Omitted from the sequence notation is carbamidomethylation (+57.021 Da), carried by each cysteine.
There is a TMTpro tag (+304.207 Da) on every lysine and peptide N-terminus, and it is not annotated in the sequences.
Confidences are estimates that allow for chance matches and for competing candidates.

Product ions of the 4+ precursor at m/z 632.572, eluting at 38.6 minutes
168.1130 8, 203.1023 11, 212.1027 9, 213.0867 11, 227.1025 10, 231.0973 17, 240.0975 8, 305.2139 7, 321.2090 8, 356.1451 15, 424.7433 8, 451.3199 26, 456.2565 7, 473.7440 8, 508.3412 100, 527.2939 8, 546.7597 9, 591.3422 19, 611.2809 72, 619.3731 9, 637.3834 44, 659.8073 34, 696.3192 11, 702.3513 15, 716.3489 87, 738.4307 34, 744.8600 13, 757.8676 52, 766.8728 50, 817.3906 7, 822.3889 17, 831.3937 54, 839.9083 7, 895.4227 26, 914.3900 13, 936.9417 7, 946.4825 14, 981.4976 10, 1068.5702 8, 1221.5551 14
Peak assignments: int. TE-CO 203.1023, int. TE-H2O 213.0867, int. EP 227.1025, int. TE 231.0973, whole tag 305.2139, int. EEP 356.1451, y5-H2O(2+) 424.7433, y1 451.3199, y2 508.3412, b6(2+) 546.7597, b7(2+) 611.2809, y3-H2O 619.3731, y3 637.3834, b8(2+) 659.8073, b9(2+) 716.3489, y4 738.4307, b10-H2O(2+) 757.8676, b10(2+) 766.8728, b11-H2O(2+) 822.3889, b11(2+) 831.3937, b12(2+) 895.4227, b13-H2O(2+) 936.9417, b7 1221.5551
Possible sequences:
1. DREEEEEPLTEQTEGK 0.99
PTMs: only the fixed ones | Bonds covered: 10 of 15 | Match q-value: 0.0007 | Protein match: WD repeat-containing protein 81 (Wdr81, Q5ND34) | Protein positions: 1194-1209 | Observed mass: 2526.259 Da

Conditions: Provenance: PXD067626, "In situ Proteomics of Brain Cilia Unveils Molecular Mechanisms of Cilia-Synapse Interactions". The sample material stems from Mus musculus. Sample conditions: extract: streptavidin-enriched biotinylated proteins; fraction: fraction 1. Digested with trypsin. Dissociation method: HCD.